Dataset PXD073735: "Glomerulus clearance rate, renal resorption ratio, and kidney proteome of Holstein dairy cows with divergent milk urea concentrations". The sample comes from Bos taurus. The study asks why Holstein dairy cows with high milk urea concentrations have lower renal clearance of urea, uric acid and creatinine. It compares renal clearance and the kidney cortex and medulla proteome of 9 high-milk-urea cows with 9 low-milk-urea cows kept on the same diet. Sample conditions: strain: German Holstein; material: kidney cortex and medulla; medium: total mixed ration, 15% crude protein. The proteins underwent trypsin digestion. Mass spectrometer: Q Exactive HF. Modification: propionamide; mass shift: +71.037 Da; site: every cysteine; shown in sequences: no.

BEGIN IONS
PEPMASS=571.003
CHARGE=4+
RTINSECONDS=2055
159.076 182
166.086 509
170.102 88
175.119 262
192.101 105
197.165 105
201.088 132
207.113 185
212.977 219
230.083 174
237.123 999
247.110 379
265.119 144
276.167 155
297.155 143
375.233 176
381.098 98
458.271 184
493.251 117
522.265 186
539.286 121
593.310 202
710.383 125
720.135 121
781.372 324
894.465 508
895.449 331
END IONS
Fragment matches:
a2 237.123
b2-H2O 247.110
y1 175.119
y5 593.310
y4 522.265
y4-CH4SO 458.271
internal-SA 159.076
y3 375.233
y2 276.167
b2 265.119
y5(2+) 297.155
Assignment: TYFSCTSAHTSTGDGTAM(ox)VTR (prob. 90%)
Calculated mass: 2279.9787 Da; Backbone bonds with an ion: 6 of 20; Precursor neutral mass: 2279.983 Da